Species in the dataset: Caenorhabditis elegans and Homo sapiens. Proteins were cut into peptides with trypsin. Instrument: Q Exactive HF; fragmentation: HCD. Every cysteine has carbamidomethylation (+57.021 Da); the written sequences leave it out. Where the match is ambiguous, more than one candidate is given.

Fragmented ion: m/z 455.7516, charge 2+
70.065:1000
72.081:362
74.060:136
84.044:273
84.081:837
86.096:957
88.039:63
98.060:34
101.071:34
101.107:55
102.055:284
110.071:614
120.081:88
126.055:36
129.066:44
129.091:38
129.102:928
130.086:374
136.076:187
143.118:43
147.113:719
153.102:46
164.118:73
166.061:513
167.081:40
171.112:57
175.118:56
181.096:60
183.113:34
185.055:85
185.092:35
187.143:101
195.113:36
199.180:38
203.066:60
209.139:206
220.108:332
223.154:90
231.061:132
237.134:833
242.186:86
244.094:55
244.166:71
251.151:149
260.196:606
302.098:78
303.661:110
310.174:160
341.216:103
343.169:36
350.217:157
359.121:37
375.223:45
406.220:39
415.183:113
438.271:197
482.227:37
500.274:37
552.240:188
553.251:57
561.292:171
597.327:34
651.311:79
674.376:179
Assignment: VHLGEDLK
Probability: 99%
Other contenders: none
Error: -3.7 ppm; Explained intensity: 66%; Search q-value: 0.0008; Precursor neutral mass: 909.489 Da; Order taken from the database: G4-E5
Ion assignments: 72.081 -> imm. V; 84.044 -> imm. E-H2O; 84.081 -> imm. K-NH3; 86.096 -> imm. L/I; 88.039 -> imm. D; 101.107 -> imm. K; 102.055 -> imm. E; 110.071 -> imm. H; 129.102 -> y_1-H2O; 130.086 -> y_1-NH3; 143.118 -> internal-LG-CO; 147.113 -> y_1; 171.112 -> internal-LG; 209.139 -> a_2; 223.154 -> internal-HL-CO; 237.134 -> b_2; 242.186 -> y_2-H2O; 251.151 -> internal-HL; 260.196 -> y_2; 302.098 -> internal-GED; 350.217 -> b_3; 375.223 -> y_3; 406.220 -> y_7(2+); 415.183 -> internal-LGED; 561.292 -> y_5; 651.311 -> b_6; 674.376 -> y_6